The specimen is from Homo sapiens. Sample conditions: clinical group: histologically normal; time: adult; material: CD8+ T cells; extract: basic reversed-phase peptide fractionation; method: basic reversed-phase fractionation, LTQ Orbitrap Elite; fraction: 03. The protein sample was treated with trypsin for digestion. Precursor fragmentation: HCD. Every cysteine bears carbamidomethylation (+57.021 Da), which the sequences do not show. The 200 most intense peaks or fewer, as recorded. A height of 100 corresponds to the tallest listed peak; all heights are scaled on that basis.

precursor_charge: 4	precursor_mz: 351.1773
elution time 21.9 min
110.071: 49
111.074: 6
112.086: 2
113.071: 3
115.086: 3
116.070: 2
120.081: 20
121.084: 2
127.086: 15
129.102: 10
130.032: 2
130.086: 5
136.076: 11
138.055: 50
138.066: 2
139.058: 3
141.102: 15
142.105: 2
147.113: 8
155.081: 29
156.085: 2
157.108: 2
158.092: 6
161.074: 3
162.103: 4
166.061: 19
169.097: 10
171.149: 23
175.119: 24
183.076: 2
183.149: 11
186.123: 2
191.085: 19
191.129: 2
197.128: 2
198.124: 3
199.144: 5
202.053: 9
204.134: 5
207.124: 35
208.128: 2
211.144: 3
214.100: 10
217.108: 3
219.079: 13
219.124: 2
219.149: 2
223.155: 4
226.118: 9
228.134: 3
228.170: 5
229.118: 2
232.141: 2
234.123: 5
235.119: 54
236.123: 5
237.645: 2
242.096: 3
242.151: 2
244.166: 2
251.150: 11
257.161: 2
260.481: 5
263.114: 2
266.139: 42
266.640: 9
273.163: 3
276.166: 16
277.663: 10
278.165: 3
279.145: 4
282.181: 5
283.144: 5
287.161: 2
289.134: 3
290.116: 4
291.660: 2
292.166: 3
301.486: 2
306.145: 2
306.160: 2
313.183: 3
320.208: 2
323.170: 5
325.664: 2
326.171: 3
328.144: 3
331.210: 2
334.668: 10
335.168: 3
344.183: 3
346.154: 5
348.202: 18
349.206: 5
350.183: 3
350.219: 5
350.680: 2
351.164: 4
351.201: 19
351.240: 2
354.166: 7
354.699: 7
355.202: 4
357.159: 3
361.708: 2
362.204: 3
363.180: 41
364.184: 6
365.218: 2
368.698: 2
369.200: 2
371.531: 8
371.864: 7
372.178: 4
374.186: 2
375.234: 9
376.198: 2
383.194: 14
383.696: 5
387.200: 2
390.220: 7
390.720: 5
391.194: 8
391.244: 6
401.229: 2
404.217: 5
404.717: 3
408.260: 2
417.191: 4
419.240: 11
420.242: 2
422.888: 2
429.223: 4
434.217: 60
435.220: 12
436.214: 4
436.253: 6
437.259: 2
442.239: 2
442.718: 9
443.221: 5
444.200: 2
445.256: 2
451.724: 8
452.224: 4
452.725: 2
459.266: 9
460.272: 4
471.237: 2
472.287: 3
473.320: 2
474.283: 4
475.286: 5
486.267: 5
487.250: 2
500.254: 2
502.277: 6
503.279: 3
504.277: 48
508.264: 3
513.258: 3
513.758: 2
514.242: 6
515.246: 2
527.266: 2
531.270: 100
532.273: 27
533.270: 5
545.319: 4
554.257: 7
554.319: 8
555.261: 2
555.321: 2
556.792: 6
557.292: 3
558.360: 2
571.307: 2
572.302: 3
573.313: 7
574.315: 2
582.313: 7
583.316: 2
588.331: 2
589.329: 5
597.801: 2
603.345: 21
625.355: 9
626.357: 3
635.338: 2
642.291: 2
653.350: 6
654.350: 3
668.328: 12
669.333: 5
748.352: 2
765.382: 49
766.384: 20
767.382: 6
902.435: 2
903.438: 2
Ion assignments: y1 (175.119), y2 (306.160), y3 (363.180), y4 (434.217), y5 (531.270), y5 2+ (266.139), y6 (668.328), y6 2+ (334.668), y7 (765.382), y7 2+ (383.194), y8 (902.435), y8 2+ (451.724), y8 3+ (301.486), y9 2+ (508.264), y10 2+ (556.792), y10 3+ (371.531), b2 (219.079), b3 (290.116), b5 (500.254), b8 2+ (436.214), y1-H2O (157.108), y1-NH3 (158.092), y2-NH3 (289.134), y3-NH3 (346.154), y4-NH3 (417.191), y5-NH3 (514.242), y7-NH3 (748.352), b2-CH4SO (155.081), b3-CH4SO (226.118), b4-CH4SO (323.170), b5-CH4SO (436.253), b6-CH4SO (573.313), a2 (191.085), AP-CO internal (141.102), AP internal (169.097), PL-CO internal (183.149), HP-CO internal (207.124), PL internal (211.144), LH-CO internal (223.155), HP internal (235.119), LH internal (251.150), APL internal (282.181), PLH internal (348.202), PAGM internal (357.159), HPH internal (372.178), APLH internal (419.240), PLHP internal (445.256), PLHPH internal (582.313), H immonium (110.071), R-NH3 immonium (112.086), H immonium 13C (111.074), AP-CO internal 13C (142.105), b2-CH4SO 13C (156.085), HP-CO internal 13C (208.128), HP internal 13C (236.123), y5 2+ 13C (266.640), y6 2+ 13C (335.168), PLH internal 13C (349.206), y3 13C (364.184), y10 3+ 13C (371.864), y7 2+ 13C (383.696), APLH internal 13C (420.242), y4 13C (435.220), b5-CH4SO 13C (437.259), y8 2+ 13C (452.224), y8 2+ 13C2 (452.725), y5-NH3 13C (515.246), y5 13C (532.273), y10 2+ 13C (557.292), b6-CH4SO 13C (574.315), PLHPH internal 13C (583.316), y6 13C (669.333), y7 13C (766.384), y7 13C2 (767.382), y8 13C (903.438)
Candidate sequences:
1. AM[Oxidation]APLHPHPAGMR, near certain, 99%
Modified residues: oxidation on M2 | Calculated mass: 1400.6805 Da | Share of listed intensity explained: 58% | Protein's organism: Homo sapiens